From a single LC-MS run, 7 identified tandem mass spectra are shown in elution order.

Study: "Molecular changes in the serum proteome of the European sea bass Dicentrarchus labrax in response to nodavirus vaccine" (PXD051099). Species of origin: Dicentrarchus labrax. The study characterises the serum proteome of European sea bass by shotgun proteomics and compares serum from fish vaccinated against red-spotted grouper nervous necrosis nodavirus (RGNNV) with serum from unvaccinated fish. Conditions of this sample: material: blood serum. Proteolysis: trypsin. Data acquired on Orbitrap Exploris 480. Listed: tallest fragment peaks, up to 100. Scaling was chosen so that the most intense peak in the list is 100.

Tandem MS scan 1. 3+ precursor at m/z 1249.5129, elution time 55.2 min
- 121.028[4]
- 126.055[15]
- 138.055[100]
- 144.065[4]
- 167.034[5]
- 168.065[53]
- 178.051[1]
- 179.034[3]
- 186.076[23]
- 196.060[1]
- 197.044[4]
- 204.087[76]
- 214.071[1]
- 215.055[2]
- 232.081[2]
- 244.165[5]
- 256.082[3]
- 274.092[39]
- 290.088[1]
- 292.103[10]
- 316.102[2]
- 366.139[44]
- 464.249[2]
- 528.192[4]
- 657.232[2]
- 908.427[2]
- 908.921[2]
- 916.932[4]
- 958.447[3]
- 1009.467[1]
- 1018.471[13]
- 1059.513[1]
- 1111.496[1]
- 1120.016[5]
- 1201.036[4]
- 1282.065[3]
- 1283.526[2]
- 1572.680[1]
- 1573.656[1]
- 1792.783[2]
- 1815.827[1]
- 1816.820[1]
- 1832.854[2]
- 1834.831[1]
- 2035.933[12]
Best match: VFSYYN(HexNAc4Hex5NeuAc1)HTLEDGYPK, probability 90%
Modified residues: an N-glycan of composition HexNAc4Hex5NeuAc1 on N6 | Formula: C159H236N24O79 | Precursor error: -0.5 ppm | Precursor neutral mass: 3745.517 Da
Peak assignments:
138.055  HexNAc fragment
144.065  HexNAc fragment
168.065  HexNAc-2H2O
186.076  HexNAc-H2O
204.087  HexNAc
244.165  y2
274.092  NeuAc-H2O
292.103  NeuAc
366.139  HexHexNAc
464.249  y4
528.192  Hex2HexNAc
657.232  HexHexNAcNeuAc
916.932  Y0 2+
1018.471  Y1 2+
1059.513  y9
1120.016  Y2 2+
1201.036  Y3 2+
1282.065  Y4 2+
1572.680  b13-NH3
1832.854  Y0
2035.933  Y1

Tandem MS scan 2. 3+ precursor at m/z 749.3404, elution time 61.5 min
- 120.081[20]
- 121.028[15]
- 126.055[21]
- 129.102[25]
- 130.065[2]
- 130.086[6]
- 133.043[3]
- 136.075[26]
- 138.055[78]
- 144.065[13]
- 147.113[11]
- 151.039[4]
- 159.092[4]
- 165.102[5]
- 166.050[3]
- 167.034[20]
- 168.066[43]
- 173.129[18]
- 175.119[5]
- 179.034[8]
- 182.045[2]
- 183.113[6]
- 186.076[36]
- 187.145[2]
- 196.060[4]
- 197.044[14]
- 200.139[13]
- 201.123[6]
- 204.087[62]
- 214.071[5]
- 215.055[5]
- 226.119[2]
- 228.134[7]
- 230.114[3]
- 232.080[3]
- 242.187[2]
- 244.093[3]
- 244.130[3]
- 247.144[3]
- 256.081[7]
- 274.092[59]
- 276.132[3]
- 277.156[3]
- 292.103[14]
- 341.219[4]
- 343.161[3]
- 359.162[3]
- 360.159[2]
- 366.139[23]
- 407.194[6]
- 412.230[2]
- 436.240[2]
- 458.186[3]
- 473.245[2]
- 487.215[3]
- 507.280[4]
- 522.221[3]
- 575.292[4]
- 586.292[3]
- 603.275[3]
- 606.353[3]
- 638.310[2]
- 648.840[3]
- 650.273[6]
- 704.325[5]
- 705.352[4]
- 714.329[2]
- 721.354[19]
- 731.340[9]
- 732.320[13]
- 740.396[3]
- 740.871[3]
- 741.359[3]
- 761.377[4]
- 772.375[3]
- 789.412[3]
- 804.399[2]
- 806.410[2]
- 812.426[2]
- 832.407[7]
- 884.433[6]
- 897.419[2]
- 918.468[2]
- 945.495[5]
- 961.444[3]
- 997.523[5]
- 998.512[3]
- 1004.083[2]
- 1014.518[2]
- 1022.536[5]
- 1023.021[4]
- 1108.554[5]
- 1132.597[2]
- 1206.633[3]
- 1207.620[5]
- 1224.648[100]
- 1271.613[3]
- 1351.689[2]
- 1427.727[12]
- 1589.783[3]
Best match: NLLYDVASTTK and O-linked sugar of composition HexNAc2Hex2NeuAc1 (+1021.360 Da), position not fixed by the fragments, probability 90%
Precursor neutral mass: 2244.999 Da
Peak assignments:
129.102  y1-H2O
130.086  y1-NH3
136.075  imm. Y
138.055  HexNAc fragment
144.065  HexNAc fragment
147.113  y1
168.066  HexNAc-2H2O
186.076  HexNAc-H2O
200.139  a2
204.087  HexNAc
228.134  b2
274.092  NeuAc-H2O
277.156  internal-LY
292.103  NeuAc
341.219  b3
366.139  HexHexNAc
436.240  y4
507.280  y5
606.353  y6
772.375  b7-NH3
789.412  b7
884.433  y8
997.523  y9
1224.648  Y0
1427.727  Y1

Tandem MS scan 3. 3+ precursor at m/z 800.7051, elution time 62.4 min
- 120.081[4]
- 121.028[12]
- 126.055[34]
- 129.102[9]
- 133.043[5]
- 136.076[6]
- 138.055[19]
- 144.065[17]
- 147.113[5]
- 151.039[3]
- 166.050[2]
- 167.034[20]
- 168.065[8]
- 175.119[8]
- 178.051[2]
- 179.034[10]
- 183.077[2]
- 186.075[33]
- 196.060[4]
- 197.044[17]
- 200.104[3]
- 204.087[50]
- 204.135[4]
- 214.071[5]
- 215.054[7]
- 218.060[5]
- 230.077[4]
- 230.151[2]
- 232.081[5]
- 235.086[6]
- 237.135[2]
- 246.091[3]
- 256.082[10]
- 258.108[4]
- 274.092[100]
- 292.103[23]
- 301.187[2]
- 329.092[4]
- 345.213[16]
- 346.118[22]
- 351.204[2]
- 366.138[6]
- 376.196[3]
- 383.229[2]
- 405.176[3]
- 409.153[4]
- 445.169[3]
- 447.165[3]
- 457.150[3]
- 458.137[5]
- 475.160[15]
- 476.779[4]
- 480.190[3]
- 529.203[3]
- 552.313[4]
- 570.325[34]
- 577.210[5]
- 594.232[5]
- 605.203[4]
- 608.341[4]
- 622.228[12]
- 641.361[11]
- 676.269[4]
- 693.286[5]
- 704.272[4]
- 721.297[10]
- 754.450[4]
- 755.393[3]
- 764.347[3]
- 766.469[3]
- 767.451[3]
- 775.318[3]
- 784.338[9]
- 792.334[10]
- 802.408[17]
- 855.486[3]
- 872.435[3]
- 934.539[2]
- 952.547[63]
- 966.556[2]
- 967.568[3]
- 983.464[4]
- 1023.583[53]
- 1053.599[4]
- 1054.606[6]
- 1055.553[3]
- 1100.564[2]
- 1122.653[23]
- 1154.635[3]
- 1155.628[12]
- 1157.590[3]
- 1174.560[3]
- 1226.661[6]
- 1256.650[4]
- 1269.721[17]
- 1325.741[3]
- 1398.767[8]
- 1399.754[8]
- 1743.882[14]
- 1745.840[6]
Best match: C(cam)GQEFVAPTLAPQPTK with O-linked sugar of composition HexNAc1Hex1NeuAc1 (+656.228 Da) (unlocalised), probability 90%
Precursor neutral mass: 2399.093 Da
Peak assignments:
120.081  imm. F
129.102  y1-H2O
133.043  a1
138.055  HexNAc fragment
144.065  HexNAc fragment
147.113  y1
168.065  HexNAc-2H2O
186.075  HexNAc-H2O
204.087  HexNAc
218.060  b2
230.151  y2-H2O
258.108  internal-QE
274.092  NeuAc-H2O
292.103  NeuAc
329.092  b3-NH3
345.213  y3
346.118  b3
366.138  HexHexNAc
383.229  internal-APTL
405.176  internal-QEF
447.165  a4
457.150  b4-H2O
458.137  b4-NH3
475.160  b4
476.779  y9 2+
552.313  y5-H2O
570.325  y5
594.232  a5
605.203  b5-NH3
608.341  internal-PTLAPQ
622.228  b5
641.361  y6
704.272  b6-NH3
721.297  b6
754.450  y7
792.334  b7
855.486  y8
872.435  Y0 2+
934.539  y9-H2O
952.547  y9
1023.583  y10
1122.653  y11
1174.560  b11
1269.721  y12
1398.767  y13
1743.882  Y0

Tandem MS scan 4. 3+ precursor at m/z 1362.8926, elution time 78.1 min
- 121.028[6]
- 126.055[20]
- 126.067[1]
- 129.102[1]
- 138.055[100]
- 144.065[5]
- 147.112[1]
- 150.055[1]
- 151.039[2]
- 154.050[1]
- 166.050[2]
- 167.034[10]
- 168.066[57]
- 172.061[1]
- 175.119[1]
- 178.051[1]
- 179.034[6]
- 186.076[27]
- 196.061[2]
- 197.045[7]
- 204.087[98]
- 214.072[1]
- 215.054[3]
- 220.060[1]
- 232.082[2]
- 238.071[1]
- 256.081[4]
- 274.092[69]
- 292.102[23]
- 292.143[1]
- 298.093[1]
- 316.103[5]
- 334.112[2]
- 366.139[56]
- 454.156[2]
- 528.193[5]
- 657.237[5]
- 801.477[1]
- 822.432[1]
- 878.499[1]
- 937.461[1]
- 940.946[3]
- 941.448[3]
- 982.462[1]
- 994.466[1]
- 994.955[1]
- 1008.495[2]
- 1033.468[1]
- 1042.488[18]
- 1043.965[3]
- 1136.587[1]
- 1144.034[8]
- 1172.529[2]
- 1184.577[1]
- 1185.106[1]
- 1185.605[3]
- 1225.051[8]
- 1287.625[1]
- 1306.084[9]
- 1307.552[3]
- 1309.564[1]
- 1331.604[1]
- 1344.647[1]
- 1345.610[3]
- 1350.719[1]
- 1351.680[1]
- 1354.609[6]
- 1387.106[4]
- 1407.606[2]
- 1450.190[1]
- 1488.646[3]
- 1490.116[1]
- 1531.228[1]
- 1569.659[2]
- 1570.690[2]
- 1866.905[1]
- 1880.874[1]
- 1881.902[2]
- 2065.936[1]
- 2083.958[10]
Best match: DEGN(HexNAc4Hex5NeuAc2)DTLKADTIENAFK picked at isotope +1, probability 90%
Modified residues: an N-glycan of composition HexNAc4Hex5NeuAc2 on N4 | Formula: C163H261N27O93 | Precursor neutral mass: 4085.656 Da (M+1 peak)
Peak assignments:
129.102  y1-H2O
138.055  HexNAc fragment
144.065  HexNAc fragment
147.112  y1
168.066  HexNAc-2H2O
186.076  HexNAc-H2O
204.087  HexNAc
274.092  NeuAc-H2O
292.102  NeuAc
366.139  HexHexNAc
528.193  Hex2HexNAc
657.237  HexHexNAcNeuAc
822.432  y7
937.461  y8
940.946  Y0 2+
941.448  Y0 2+ iso1
1008.495  y9
1042.488  Y1 2+
1136.587  y10
1225.051  Y3 2+
1306.084  Y4 2+
1350.719  y12
1387.106  Y5 2+
1570.690  b15-NH3
1880.874  Y0
2083.958  Y1

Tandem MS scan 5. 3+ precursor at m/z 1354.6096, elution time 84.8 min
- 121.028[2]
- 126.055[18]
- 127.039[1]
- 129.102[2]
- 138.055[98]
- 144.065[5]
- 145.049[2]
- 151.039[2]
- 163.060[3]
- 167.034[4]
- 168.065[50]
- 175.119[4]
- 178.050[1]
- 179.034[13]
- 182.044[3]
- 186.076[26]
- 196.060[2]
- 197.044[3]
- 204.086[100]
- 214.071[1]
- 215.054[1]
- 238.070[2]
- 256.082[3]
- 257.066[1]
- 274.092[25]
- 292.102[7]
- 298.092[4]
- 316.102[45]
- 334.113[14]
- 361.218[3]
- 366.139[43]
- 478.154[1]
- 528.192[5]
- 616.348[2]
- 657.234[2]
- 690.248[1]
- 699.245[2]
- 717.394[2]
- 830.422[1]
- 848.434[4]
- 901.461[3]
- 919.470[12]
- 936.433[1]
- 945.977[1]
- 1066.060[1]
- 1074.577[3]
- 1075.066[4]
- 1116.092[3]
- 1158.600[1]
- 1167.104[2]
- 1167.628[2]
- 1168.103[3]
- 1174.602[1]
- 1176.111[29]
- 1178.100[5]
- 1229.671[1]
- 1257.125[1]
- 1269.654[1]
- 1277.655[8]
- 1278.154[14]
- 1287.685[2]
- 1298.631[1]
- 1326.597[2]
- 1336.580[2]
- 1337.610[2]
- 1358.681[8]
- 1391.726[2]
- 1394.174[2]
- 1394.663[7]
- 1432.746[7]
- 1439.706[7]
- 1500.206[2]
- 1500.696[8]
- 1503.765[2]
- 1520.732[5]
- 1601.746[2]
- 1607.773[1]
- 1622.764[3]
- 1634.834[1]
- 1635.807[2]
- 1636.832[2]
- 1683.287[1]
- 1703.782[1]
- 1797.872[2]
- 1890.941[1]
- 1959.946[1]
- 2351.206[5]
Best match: KTLSWTMAPSALGVM(ox)N(HexNAc4Hex4Fuc1NeuAc1)VSVR, probability 90%
Modified residues: oxidation on M15 and an N-glycan of composition HexNAc4Hex4Fuc1NeuAc1 on N16 | Formula: C167H277N31O80S2 | Precursor error: +1.7 ppm | Precursor neutral mass: 4060.807 Da
Peak assignments:
138.055  HexNAc fragment
144.065  HexNAc fragment
168.065  HexNAc-2H2O
175.119  y1
186.076  HexNAc-H2O
204.086  HexNAc
274.092  NeuAc-H2O
292.102  NeuAc
361.218  y3
366.139  HexHexNAc
528.192  Hex2HexNAc
616.348  b5
657.234  HexHexNAcNeuAc
717.394  b6
830.422  b7-H2O
848.434  b7
901.461  b8-H2O
919.470  b8
945.977  b18 2+
1174.602  b11
1257.125  Y1+Fuc 2+
1269.654  b12-H2O
1287.685  b12
1358.681  Y2+Fuc 2+
1890.941  b18

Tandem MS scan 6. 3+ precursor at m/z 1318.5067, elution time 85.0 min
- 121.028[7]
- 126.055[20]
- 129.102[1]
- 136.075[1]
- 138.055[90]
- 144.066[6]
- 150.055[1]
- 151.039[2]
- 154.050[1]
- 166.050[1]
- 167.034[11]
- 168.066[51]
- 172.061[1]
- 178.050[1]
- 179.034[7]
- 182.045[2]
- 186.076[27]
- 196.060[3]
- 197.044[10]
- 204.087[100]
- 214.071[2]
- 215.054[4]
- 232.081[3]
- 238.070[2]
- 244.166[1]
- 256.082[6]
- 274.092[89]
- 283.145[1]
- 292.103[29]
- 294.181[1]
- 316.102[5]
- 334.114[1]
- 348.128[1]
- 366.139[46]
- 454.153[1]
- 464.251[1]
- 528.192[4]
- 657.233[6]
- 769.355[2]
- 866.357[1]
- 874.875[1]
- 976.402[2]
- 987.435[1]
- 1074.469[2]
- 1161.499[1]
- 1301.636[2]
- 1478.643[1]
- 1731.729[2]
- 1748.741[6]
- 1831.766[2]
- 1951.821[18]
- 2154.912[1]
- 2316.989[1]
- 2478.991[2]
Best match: YFYN(HexNAc4Hex5NeuAc2)SSSMSC(cam)EVFK, probability 90%
Modified residues: an N-glycan of composition HexNAc4Hex5NeuAc2 on N4 and carbamidomethylation on C10 | Formula: C162H245N23O86S2 | Precursor error: +0.9 ppm | Species: Dicentrarchus labrax | Precursor neutral mass: 3952.498 Da
Peak assignments:
129.102  y1-H2O
136.075  imm. Y
138.055  HexNAc fragment
144.066  HexNAc fragment
168.066  HexNAc-2H2O
186.076  HexNAc-H2O
204.087  HexNAc
274.092  NeuAc-H2O
283.145  a2
292.103  NeuAc
294.181  y2
366.139  HexHexNAc
528.192  Hex2HexNAc
657.233  HexHexNAcNeuAc
769.355  y6
874.875  Y0 2+
976.402  Y1 2+
987.435  y8
1074.469  y9
1161.499  y10
1748.741  Y0
1951.821  Y1
2154.912  Y2
2478.991  Y4

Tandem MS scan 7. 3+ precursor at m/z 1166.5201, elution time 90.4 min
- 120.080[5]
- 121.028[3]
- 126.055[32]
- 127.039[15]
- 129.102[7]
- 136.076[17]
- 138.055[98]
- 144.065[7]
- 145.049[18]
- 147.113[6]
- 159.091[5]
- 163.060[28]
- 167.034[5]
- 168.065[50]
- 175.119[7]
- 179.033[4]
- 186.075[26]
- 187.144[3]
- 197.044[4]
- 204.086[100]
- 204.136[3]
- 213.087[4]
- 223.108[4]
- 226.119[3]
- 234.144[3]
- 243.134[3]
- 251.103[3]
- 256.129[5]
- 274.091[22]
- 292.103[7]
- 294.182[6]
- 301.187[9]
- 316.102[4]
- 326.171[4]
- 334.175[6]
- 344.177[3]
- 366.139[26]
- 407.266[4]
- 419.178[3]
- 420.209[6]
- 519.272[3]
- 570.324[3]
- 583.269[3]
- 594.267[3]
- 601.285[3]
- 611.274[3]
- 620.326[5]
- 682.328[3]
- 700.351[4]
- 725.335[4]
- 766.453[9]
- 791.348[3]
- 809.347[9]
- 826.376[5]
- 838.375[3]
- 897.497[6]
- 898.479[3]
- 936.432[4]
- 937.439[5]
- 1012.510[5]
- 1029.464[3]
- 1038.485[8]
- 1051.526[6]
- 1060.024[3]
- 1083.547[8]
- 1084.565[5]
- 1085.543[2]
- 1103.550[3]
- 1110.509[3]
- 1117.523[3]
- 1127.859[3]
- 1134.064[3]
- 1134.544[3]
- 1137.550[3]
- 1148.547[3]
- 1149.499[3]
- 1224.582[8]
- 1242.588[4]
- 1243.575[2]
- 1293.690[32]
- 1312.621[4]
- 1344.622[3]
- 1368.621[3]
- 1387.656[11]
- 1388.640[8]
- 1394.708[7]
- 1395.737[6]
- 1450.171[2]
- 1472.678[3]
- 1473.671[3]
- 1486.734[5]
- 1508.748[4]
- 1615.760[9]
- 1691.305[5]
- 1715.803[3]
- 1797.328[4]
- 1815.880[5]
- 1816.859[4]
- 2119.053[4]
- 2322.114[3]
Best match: AVYYNNTPIADMPVYLFK, glycosylated (about 1378 Da of glycan, composition uncertain), probability 90%
Precursor neutral mass: 3496.538 Da
Peak assignments:
120.080  imm. F
129.102  y1-H2O
136.076  imm. Y
138.055  HexNAc fragment
144.065  HexNAc fragment
147.113  y1
168.065  HexNAc-2H2O
186.075  HexNAc-H2O
204.086  HexNAc
204.136  y3 2+
294.182  y2
334.175  b3
366.139  HexHexNAc
407.266  y3
570.324  y4
594.267  b5-NH3
611.274  b5
725.335  b6
766.453  y6
809.347  b7-NH3
826.376  b7
897.497  y7
1012.510  y8
1060.024  Y0 2+
1083.547  y9
1293.690  y11
2119.053  Y0
2322.114  Y1